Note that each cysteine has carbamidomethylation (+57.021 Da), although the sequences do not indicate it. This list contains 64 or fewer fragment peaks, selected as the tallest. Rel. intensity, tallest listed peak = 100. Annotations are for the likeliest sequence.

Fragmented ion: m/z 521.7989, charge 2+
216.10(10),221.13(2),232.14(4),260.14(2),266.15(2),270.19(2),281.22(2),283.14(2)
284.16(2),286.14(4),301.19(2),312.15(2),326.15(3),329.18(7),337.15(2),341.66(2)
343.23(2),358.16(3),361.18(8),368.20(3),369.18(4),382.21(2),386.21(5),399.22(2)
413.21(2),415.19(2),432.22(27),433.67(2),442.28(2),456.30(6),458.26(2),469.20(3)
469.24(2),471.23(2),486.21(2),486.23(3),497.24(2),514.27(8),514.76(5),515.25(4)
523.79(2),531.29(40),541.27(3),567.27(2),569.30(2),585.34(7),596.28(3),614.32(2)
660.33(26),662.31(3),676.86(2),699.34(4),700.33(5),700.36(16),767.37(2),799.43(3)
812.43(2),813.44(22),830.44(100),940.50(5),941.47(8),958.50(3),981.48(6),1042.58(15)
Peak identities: 284.16 is y5-H2O(2+), 343.23 is b3, 456.30 is y4, 458.26 is b4, 569.30 is b5-H2O, 585.34 is y5, 700.36 is y6, 813.44 is y7, 1042.58 is precursor
Peptide: TKLN[Deamidated]ELAPR, 0.60
Observed mass: 1041.583 Da

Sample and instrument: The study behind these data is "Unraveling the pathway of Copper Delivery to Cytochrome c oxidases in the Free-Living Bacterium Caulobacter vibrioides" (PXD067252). Sample source (organism): Caulobacter vibrioides NA1000. Recorded for this sample: strain: NA1000; material: whole cells. Protease: trypsin. Instrument | timsTOF Pro.